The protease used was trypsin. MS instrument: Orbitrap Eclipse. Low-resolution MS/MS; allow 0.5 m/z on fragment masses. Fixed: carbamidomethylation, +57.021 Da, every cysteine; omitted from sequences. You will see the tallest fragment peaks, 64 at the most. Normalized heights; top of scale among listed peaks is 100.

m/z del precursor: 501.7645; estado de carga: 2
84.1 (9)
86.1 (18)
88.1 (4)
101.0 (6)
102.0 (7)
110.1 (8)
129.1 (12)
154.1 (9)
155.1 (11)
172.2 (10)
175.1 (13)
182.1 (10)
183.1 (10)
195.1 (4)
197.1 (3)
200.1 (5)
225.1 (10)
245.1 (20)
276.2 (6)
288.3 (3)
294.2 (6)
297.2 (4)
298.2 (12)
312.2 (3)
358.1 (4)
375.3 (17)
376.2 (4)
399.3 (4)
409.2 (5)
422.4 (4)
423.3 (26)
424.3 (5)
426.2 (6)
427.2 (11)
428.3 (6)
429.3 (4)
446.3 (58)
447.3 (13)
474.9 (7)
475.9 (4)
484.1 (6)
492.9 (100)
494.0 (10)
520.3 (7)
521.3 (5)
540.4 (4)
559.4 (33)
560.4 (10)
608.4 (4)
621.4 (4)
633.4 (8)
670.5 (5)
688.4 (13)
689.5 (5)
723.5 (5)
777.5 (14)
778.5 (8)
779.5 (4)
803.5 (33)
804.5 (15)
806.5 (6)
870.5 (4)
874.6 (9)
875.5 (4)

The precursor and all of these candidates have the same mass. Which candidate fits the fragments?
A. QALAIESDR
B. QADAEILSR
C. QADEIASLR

C

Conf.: firm, 99%
Peaks accounted for: imm L/I = 86.1, a1 = 101.0, a2 = 172.2, y1 = 175.1, b2-H2O = 182.1, b2 = 200.1, y2 = 288.3, b3-H2O = 297.2, b3-NH3 = 298.2, y3 = 375.3, y3 isotope = 376.2, b4-H2O = 426.2, b4-NH3 = 427.2, y4 = 446.3, y4 isotope = 447.3, precursor-H2O^2+ = 492.9, y5 = 559.4, y5 isotope = 560.4, y6-H2O = 670.5, y6 = 688.4, y6 isotope = 689.5, y7 = 803.5, y7 isotope = 804.5, y8 = 874.6, y8 isotope = 875.5